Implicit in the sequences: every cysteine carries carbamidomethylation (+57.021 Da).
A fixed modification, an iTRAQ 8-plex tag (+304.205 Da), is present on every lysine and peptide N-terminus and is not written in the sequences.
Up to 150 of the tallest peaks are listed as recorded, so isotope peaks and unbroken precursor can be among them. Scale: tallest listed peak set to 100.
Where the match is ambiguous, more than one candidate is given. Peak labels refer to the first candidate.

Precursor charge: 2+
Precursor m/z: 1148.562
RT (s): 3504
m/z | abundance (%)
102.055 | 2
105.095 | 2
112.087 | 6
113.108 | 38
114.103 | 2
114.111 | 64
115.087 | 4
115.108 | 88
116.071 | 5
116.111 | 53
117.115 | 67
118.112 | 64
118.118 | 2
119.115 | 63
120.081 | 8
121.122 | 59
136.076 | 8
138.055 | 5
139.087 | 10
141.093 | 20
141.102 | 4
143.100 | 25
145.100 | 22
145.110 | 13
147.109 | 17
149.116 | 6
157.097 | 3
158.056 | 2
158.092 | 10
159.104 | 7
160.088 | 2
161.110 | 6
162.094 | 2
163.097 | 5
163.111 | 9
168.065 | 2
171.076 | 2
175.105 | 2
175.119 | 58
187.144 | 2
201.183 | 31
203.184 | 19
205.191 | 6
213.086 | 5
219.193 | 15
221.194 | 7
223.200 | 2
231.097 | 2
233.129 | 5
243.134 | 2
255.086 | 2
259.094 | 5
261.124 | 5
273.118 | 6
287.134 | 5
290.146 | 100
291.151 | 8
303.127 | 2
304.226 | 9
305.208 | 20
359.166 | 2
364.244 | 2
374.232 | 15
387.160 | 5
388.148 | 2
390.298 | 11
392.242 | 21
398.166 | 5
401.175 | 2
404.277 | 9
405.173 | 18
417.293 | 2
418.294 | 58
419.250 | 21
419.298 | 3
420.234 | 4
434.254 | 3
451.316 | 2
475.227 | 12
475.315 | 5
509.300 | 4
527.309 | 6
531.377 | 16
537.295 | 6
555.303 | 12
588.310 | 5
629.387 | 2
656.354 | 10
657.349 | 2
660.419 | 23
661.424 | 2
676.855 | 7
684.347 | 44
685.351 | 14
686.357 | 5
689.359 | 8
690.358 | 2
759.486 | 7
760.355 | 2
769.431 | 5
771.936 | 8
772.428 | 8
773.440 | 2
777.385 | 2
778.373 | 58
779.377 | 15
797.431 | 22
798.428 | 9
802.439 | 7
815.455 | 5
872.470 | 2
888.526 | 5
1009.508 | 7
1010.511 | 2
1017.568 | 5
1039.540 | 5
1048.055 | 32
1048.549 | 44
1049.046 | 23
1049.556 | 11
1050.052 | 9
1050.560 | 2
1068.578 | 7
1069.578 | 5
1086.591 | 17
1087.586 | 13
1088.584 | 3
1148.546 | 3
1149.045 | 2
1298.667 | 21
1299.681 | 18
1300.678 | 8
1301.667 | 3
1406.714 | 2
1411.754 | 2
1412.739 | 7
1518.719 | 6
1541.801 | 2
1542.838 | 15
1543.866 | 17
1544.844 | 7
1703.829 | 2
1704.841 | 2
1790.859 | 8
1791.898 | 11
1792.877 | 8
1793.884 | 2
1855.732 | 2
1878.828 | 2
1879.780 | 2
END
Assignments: 175.119 = y1 +R, 290.146 = y2 +D, 405.173 = y3 +N(+0.98), 778.373 = y6 +PYL, 1878.828 = y15, 418.294 = b1 +I, 531.377 = b2 +I, 660.419 = b3 +E, 759.486 = b4 +V, 888.526 = b5 +E, 1017.568 = b6 +E, 1518.719 = b10, 158.092 = y1-NH3, 273.118 = y2-NH3, 387.160 = y3-H2O, 388.148 = y3-NH3, 760.355 = y6-H2O, 390.298 = a1, 1148.546 = p²⁺, 102.055 = immonium E, 112.087 = immonium R-NH3, 136.076 = immonium Y, 305.208 = intact tag, 113.108 = tag reporter, 114.103 = tag reporter, 114.111 = tag reporter, 115.108 = tag reporter, 116.111 = tag reporter, 117.115 = tag reporter, 118.112 = tag reporter, 118.118 = tag reporter, 119.115 = tag reporter, 121.122 = tag reporter, 291.151 = y2 iso1, 419.298 = b1 iso1, 661.424 = b3 iso1, 779.377 = y6 iso1, 1149.045 = p²⁺ iso1
Candidates:
  IIEVEEEQEDPYLN(+0.98)DR | firm
Chemical formula: C92[13C]7H154N23[15N]O38 | Matched intensity: 51% | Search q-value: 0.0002 | Observed mass: 2295.109 Da

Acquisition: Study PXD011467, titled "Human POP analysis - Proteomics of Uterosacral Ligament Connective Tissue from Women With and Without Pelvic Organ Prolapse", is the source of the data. Sample species: Homo sapiens. Protein cleavage by trypsin. Tandem mass spectra were obtained on Q Exactive.